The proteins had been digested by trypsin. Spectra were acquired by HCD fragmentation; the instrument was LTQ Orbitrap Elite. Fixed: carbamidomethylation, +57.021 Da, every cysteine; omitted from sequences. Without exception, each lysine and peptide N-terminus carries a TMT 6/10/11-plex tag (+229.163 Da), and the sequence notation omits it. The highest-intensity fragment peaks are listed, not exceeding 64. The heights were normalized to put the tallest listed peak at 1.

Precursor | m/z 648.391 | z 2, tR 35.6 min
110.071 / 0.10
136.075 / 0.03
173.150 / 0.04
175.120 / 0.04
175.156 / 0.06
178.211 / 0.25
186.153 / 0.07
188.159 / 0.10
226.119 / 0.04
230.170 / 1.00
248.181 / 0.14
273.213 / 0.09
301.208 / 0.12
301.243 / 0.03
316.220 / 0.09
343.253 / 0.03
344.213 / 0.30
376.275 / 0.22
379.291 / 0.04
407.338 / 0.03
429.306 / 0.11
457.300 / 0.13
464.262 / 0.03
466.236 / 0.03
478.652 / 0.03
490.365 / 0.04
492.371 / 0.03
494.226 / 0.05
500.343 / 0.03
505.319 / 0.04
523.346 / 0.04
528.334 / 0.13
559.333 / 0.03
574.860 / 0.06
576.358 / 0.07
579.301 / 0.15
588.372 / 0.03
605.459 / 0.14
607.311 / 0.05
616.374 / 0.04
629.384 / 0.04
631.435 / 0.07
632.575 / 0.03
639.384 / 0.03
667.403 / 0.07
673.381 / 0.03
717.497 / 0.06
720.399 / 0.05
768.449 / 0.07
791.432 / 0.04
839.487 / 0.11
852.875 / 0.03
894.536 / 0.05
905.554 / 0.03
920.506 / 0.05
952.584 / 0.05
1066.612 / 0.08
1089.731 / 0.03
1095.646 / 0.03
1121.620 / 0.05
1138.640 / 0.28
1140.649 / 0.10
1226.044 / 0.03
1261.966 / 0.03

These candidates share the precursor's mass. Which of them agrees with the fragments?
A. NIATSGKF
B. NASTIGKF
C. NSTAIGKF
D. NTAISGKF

Option A: NIATSGKF.

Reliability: near certain, 98%
Fragment ions: 230.170 [whole tag], 316.220 [a1], 344.213 [b1], 429.306 [a2], 457.300 [b2], 500.343 [a3], 523.346 [y2], 528.334 [b3], 629.384 [b4], 639.384 [prec-H2O 2+], 667.403 [y4], 768.449 [y5], 839.487 [y6], 952.584 [y7]